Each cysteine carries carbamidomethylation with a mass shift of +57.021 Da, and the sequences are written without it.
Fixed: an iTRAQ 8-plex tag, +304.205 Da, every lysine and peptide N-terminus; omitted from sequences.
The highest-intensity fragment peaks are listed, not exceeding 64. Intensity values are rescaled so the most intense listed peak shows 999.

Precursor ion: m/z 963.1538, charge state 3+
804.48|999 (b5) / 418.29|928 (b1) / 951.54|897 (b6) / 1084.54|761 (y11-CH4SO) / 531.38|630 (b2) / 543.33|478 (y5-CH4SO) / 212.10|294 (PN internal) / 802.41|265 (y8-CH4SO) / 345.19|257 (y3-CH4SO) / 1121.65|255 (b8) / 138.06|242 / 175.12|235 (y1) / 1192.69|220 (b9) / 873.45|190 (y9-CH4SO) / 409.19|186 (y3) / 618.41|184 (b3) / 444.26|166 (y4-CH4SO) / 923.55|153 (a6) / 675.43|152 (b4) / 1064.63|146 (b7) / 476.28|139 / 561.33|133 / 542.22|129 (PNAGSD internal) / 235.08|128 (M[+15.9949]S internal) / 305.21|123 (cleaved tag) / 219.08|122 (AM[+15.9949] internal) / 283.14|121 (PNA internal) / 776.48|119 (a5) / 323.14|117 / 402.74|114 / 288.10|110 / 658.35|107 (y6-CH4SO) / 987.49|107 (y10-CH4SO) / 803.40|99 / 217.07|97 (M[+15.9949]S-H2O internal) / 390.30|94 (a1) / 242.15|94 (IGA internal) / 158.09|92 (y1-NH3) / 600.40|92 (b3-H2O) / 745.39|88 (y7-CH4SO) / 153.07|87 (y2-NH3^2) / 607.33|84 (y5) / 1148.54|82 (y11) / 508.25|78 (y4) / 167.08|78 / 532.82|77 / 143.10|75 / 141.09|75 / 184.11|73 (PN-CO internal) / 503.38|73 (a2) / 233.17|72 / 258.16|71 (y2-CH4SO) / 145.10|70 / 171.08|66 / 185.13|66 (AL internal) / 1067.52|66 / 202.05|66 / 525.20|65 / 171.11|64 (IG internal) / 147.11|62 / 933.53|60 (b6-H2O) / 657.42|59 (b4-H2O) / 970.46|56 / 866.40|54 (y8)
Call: LISGEFIGALAM[+15.9949]SEPNAGSDVVSM[+15.9949]R (0.99)
Mods: oxidation on M12 and oxidation on M24 | Molecular formula: C116[13C]7H203N32[15N]O42S2 | Precursor mass error: -0.5 ppm | Explained intensity: 85% | Bonds covered: 15 of 24 | Protein: Isovaleryl-CoA dehydrogenase, mitochondrial (Ivd, P12007) | Neutral mass: 2886.440 Da

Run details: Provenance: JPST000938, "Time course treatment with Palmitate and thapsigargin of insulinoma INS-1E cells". The specimen is from Rattus rattus. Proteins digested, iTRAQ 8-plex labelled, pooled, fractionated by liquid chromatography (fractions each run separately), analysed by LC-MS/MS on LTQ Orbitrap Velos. Protein cleavage by trypsin. Tandem mass spectra were obtained on LTQ Orbitrap Velos by means of HCD fragmentation.